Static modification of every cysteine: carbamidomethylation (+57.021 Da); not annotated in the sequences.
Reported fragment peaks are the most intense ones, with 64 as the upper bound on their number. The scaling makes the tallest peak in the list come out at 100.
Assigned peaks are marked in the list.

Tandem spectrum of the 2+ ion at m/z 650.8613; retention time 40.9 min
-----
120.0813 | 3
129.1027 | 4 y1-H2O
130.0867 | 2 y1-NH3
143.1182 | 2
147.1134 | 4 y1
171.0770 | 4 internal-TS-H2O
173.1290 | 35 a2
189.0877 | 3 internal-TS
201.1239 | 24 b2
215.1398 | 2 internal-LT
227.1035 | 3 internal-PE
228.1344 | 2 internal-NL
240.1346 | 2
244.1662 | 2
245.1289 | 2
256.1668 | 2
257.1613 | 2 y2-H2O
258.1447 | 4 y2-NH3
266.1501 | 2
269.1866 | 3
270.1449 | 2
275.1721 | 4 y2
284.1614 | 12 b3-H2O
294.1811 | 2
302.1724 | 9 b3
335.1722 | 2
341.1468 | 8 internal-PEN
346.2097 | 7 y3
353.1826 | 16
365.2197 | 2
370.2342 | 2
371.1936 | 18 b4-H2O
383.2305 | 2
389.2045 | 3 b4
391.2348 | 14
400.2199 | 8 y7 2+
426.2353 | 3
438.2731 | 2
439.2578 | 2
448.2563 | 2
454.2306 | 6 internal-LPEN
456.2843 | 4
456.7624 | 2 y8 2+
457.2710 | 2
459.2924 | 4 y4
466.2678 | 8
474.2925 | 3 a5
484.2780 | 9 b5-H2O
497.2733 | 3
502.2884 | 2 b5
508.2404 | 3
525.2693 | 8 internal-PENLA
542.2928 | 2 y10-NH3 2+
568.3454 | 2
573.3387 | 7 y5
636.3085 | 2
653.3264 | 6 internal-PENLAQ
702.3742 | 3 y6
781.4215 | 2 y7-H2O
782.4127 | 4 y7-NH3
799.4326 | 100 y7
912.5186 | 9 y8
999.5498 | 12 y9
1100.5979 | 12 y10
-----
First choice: SLTSLPENLAQK
Estimated confidence: 99%
Mods: none; Formula: C56H97N15O20; Matched intensity: 79%; Protein match: Leucine-rich repeat-containing protein 28 (LRRC28, Q86X40); Species: Homo sapiens; Observed mass: 1299.708 Da; Order not fixed by the main ion series: S1-L2

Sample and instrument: The sample material stems from Homo sapiens. Precursor fragmentation: HCD.